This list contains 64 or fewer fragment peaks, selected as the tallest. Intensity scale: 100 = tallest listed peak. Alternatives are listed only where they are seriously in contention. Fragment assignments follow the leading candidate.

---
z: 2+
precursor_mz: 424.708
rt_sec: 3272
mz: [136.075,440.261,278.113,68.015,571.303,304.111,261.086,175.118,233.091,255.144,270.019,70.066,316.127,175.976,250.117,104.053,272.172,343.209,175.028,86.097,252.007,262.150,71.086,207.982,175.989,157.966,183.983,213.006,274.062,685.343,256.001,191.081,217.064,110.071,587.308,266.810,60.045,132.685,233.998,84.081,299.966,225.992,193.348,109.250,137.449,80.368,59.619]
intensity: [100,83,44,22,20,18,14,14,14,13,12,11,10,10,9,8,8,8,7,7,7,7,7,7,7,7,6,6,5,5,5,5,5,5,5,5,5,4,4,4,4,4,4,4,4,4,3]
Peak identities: 175.12 (y1 +R); 272.17 (y2 +P); 343.21 (y3 +A); 440.26 (y4 +P); 571.30 (y5 +M); 685.34 (y6 +N); 278.11 (b2 +YN); 255.14 (y2-17); 261.09 (b2-17); 250.12 (a2); 70.07 (imm(P)); 104.05 (imm(M)); 136.08 (imm(Y))
Hits: {"YNMPAPR": "almost certain, 99%"}
Theoretical neutral mass: 847.4011 Da | Explained intensity: 59% | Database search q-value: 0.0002 | Measured neutral mass: 847.401 Da | Stretches of unproven order: none

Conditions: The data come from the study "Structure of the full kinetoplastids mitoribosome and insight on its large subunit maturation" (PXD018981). Species in the dataset: Leishmania tarentolae and Trypanosoma cruzi cruzi. For digestion, trypsin was used. For these measurements the instrument was Q Exactive.